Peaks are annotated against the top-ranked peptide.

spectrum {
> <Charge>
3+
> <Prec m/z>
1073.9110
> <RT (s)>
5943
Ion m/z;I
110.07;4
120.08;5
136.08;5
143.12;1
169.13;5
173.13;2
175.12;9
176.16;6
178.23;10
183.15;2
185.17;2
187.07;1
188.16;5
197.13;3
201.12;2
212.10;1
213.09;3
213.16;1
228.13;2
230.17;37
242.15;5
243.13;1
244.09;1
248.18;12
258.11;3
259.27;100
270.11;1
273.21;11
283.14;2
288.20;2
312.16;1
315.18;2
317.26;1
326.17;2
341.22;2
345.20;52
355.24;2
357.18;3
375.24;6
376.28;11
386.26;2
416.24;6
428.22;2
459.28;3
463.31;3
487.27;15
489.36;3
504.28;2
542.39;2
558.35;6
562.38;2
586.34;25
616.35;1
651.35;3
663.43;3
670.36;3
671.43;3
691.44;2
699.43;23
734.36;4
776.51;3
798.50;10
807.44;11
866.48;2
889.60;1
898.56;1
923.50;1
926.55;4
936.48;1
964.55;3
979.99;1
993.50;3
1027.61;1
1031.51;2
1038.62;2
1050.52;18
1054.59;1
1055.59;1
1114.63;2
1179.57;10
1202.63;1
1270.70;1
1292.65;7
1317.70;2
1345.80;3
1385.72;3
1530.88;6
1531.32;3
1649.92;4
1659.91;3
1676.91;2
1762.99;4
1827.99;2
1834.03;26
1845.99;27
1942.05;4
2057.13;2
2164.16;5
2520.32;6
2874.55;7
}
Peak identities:
175.12 y1 +R
288.20 y2 +I
375.24 y3 +S
504.28 y4 +E
651.35 y5 +F
807.44 y7 +GV
936.48 y8 +E
993.50 y9 +G
1050.52 y10 +G
1179.57 y11 +E
1292.65 y12 +L
1649.92 y13 +K[+229.1629]
1762.99 y14 +L
1834.03 y15 +A
2164.16 y19
2520.32 y22 +VQE
964.55 b15^2+
1202.63 y21-17^2+
244.09 internal GAD
258.11 internal ADA
341.22 internal IVQ
357.18 internal VQE
542.39 internal ALK[+229.1629]
120.08 imm F
230.17 whole tag
Hits: {"[+229.1629]-NATAIVQESGADALK[+229.1629]LEGGEGVFESIR": 0.99}
Modifications: a TMT 6/10/11-plex tag on the N-terminus and a TMT 6/10/11-plex tag on K15; Elemental formula: C134[13C]8H233N35[15N]2O47; Error: -2.4 ppm; Cleavages seen: 16 of 26; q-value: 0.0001; Source protein: 3-methyl-2-oxobutanoate hydroxymethyltransferase (panB, A0AAP1EAA0); Taxon: Bacillus subtilis; Measured neutral mass: 3218.711 Da
Looks chimeric with: [+229.1629]-EM[+15.9949]IDVNTIIGDPVETPDGSVILTVSK[+229.1629] (3+, m/z 1072.92): y1 376.28, y2 463.31, y3 562.38, y4 663.43, b4 734.36, y5 776.51, y6 889.60

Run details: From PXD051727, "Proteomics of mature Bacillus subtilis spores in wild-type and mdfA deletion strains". The specimen is from Bacillus subtilis PY79. Conditions of this sample: strain: PY79; material: mature spores; extract: high pH reversed-phase peptide fraction; fraction: 3. Digested with trypsin. The peptides were measured on Orbitrap Fusion.